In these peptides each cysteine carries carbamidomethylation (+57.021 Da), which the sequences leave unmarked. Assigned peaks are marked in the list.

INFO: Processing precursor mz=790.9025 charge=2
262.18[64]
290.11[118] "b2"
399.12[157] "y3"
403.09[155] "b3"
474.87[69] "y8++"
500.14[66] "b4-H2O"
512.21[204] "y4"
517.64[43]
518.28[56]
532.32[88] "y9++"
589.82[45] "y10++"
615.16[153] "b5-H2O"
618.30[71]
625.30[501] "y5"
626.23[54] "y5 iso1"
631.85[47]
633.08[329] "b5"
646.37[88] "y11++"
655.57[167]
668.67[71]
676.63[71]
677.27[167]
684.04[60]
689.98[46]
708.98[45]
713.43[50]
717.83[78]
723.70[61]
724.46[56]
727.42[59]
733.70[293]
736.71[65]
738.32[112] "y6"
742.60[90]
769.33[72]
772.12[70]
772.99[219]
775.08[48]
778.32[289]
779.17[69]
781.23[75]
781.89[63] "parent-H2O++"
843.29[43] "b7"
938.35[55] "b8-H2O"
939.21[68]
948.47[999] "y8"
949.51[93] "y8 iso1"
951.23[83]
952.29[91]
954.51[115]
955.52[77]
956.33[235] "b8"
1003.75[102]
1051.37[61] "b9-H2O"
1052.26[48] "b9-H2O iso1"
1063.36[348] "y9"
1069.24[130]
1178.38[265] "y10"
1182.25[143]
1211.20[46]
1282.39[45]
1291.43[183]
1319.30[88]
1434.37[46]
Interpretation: CELDDPLILIHDK (99%)
Mods: only the fixed ones
Calculated monoisotopic mass: 1579.7916 Da
Explained intensity: 54%
Backbone bonds with an ion: 8 of 12
Stretches of unproven order: C1-E2, P6-L7, H11-K13

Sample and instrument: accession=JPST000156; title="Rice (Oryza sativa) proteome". The origin of the sample is Oryza sativa. Conditions of this sample: material: undifferentiated cultured cells; extract: tryptic digest. The peptides result from digestion with trypsin. The mass spectrometer was LTQ Orbitrap. Fragments were measured at unit resolution, so match them within 0.5 m/z.